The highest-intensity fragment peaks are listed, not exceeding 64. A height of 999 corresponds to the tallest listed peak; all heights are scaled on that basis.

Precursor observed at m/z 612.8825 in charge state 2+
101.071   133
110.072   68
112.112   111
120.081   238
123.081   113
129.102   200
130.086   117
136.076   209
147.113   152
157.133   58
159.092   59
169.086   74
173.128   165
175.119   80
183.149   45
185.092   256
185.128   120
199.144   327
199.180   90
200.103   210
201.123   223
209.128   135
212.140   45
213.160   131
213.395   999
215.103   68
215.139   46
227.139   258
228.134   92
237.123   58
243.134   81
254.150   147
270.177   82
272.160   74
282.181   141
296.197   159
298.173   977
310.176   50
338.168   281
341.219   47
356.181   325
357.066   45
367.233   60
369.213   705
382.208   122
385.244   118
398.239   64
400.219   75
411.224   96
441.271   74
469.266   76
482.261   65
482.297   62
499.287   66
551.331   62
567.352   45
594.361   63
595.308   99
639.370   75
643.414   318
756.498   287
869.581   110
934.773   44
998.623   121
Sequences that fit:
  [Delta:H(2)C(2)]-LSELLGIQVVK (85%)
PTMs: an acetaldehyde adduct on the N-terminus
Mass error: +1.2 ppm
Matched intensity: 32%
Cleavages seen: 6 of 10
Observed mass: 1223.750 Da
Fragment ions:
* 101.07 = imm Q
* 112.11 = a1
* 129.10 = y1-18
* 130.09 = y1-17
* 147.11 = y1
* 199.14 = a2
* 209.13 = b2-18
* 227.14 = b2
* 338.17 = b3-18
* 341.22 = int(IQV)
* 356.18 = b3
* 398.24 = int(GIQV)
* 441.27 = a4
* 469.27 = b4
* 639.37 = b6
* 643.41 = y6
* 756.50 = y7
* 869.58 = y8
* 998.62 = y9

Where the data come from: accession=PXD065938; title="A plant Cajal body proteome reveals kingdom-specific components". The sample derives from Nicotiana benthamiana. Cleaved with trypsin. Peaks come from MaxQuant's processed lists, in which most multiply charged fragments are given as 1+.